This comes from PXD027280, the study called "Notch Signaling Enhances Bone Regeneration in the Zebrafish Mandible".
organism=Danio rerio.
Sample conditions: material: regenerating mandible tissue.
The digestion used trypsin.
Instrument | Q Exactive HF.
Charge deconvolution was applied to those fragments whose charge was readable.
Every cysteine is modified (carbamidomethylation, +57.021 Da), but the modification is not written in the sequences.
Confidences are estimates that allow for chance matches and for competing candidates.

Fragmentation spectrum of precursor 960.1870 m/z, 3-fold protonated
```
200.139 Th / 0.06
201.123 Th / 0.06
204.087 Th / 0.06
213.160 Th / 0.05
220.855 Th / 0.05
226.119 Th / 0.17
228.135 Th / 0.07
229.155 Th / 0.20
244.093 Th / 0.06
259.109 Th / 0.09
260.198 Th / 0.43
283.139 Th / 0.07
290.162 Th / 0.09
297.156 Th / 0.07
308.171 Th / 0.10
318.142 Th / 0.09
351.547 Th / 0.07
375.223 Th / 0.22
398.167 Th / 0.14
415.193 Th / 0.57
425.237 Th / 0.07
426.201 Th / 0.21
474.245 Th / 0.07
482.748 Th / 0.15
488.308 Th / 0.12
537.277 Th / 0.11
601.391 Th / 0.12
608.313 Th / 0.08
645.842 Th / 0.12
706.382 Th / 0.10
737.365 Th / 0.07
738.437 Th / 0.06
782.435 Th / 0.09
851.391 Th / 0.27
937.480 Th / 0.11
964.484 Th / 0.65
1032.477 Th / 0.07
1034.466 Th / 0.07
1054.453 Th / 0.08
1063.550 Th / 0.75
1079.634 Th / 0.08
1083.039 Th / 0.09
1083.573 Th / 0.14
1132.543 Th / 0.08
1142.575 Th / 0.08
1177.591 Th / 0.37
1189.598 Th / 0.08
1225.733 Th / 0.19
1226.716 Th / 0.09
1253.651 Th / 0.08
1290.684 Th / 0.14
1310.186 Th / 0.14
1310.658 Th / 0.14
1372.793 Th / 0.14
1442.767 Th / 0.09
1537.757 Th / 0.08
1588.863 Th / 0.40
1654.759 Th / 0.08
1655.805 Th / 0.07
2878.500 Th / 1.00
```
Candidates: {"HGITQANELVNLSEFFLNHILIDLK": 0.99}
Modified residues: none
Chemical formula: C132H208N34O38
Error: +0.1 ppm
Explained intensity: 60%
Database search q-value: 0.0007
Neutral mass: 2877.539 Da
Explained peaks: 260.198 (y2), 375.223 (y3), 488.308 (y4), 601.391 (y5), 1225.733 (y10), 1372.793 (y11), 1588.863 (y13), 308.171 (b3), 537.277 (b5), 608.313 (b6), 851.391 (b8), 426.201 (b8 2+), 964.484 (b9), 482.748 (b9 2+), 1063.550 (b10), 1177.591 (b11), 1290.684 (b12), 645.842 (b12 2+), 1083.039 (b19 2+), 1310.186 (b23 2+), 290.162 (b3-H2O), 200.139 (int. NL-CO), 201.123 (int. LS), 213.160 (int. LV), 228.135 (int. NL), 244.093 (int. NE), 415.193 (int. TQAN)